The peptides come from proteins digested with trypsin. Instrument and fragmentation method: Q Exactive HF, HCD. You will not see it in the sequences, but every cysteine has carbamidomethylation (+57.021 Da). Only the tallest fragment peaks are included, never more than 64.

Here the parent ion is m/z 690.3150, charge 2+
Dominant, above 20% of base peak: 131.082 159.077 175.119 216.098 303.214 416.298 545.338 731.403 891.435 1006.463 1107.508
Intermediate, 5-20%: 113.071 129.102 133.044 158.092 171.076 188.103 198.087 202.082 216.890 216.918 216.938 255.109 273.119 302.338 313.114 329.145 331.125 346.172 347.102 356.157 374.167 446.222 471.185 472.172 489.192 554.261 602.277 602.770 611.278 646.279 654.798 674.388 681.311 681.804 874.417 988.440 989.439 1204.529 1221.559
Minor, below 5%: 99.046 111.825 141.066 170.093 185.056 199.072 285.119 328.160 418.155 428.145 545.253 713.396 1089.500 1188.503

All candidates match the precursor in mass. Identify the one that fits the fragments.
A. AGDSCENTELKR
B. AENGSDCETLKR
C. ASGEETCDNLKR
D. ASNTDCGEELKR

(D)

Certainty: 99%
Annotated peaks: 175.12 = y1 +R; 303.21 = y2 +K; 416.30 = y3 +L; 545.34 = y4 +E; 674.39 = y5 +E; 731.40 = y6 +G; 891.44 = y7 +C; 446.22 = y7²⁺; 1006.46 = y8 +D; 1107.51 = y9 +T; 554.26 = y9²⁺; 1221.56 = y10 +N; 611.28 = y10²⁺; 654.80 = y11²⁺ +S; 159.08 = b2 +AS; 273.12 = b3 +N; 374.17 = b4 +T; 489.19 = b5 +D; 158.09 = y1-NH3; 713.40 = y6-H2O; 874.42 = y7-NH3; 988.44 = y8-H2O; 989.44 = y8-NH3; 1089.50 = y9-H2O; 545.25 = y9-H2O²⁺; 1204.53 = y10-NH3; 602.28 = y10-H2O²⁺; 602.77 = y10-NH3²⁺; 646.28 = y11-NH3²⁺; 141.07 = b2-H2O; 255.11 = b3-H2O; 356.16 = b4-H2O; 471.19 = b5-H2O; 472.17 = b5-NH3; 1188.50 = b11-NH3; 131.08 = a2; 346.17 = a4; 681.31 = parent-H2O²⁺; 681.80 = parent-NH3²⁺; 188.10 = internal NT-CO; 198.09 = internal NT-H2O; 202.08 = internal SN; 216.10 = internal NT; 313.11 = internal NTD-H2O; 331.13 = internal NTD; 347.10 = internal CGE; 418.16 = internal SNTD; 133.04 = C(cam) immonium